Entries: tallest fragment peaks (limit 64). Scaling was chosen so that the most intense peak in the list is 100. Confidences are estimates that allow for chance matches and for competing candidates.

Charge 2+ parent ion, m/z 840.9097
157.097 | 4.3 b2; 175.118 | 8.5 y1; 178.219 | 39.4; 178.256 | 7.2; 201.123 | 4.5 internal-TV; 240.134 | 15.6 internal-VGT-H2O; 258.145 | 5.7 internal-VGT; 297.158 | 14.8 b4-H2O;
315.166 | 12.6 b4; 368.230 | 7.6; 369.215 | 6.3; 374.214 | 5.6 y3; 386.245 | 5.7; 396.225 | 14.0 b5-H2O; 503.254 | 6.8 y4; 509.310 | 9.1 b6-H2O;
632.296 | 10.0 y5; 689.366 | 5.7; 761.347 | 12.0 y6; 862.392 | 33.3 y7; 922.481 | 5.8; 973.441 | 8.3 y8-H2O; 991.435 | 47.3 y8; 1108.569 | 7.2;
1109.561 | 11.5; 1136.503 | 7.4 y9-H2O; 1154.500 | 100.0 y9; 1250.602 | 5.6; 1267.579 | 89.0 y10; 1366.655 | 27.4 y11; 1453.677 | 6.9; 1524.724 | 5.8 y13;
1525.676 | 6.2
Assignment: GVGTVLYETEEEAQR 99%
Matched intensity: 79%; Cleavages seen: 11 of 14; Source protein: Uncharacterized protein (I4F81_004293, A0ACC3BUY1); Measured neutral mass: 1679.805 Da

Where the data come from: Organism of origin: Pyropia haitanensis. Peptides were generated by digestion with trypsin. The spectra come from Orbitrap Fusion Lumos, and fragmentation was by HCD.